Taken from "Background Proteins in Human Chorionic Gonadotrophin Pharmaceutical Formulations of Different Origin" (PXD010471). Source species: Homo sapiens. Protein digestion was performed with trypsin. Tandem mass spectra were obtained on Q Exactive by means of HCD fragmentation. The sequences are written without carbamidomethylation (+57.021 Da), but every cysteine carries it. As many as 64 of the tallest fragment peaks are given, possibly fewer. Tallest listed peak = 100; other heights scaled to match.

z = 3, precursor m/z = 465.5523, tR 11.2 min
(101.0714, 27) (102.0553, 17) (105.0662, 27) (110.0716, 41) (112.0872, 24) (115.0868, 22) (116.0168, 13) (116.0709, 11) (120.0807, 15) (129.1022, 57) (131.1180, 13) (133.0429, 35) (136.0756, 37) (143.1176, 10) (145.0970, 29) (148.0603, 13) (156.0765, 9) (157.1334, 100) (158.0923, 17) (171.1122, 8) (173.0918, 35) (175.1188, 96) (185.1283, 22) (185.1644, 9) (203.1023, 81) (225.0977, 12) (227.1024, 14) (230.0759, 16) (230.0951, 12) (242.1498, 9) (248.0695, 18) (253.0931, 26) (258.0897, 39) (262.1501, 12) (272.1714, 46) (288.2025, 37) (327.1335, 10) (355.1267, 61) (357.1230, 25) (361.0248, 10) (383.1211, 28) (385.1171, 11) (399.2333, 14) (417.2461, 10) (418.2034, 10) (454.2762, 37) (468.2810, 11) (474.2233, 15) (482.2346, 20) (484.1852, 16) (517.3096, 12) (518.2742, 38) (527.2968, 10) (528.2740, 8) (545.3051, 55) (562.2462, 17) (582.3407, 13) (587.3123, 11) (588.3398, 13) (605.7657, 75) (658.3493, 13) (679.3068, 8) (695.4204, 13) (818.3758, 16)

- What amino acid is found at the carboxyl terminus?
  Arginine, i.e. R.

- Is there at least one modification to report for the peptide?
  No modifications to list.

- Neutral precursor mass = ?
  Evaluating 3 × (m/z − 1.00728) gives 1393.635 Da.

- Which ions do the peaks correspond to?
  175.1188 -> y1 +R; 418.2034 -> y6++; 482.2346 -> y7++ +Q; 562.2462 -> y8++ +C; 605.7657 -> y9++ +S; 185.1283 -> b2 +AL; 158.0923 -> y1-NH3; 474.2233 -> y3-NH3; 587.3123 -> y4-NH3; 658.3493 -> y5-NH3; 818.3758 -> y6-NH3; 157.1334 -> a2; 101.0714 -> imm(Q); 112.0872 -> imm(R-NH3); 133.0429 -> imm(C(cam))

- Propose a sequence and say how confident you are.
  ALSCQCALCRR
Confidence: 99%

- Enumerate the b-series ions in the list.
  b2.

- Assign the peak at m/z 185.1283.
  The ion b2 gives the peak at m/z 185.1283; it corresponds to the first 2 residues (AL), charge 1+.

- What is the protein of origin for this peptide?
  Choriogonadotropin subunit beta variant 1 (CGB1, A6NKQ9), residues 135 to 145 (not unique: other genes encoding it, 3).

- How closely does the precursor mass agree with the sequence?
  m/z calculated: 465.5532. Resulting error: -1.9 ppm.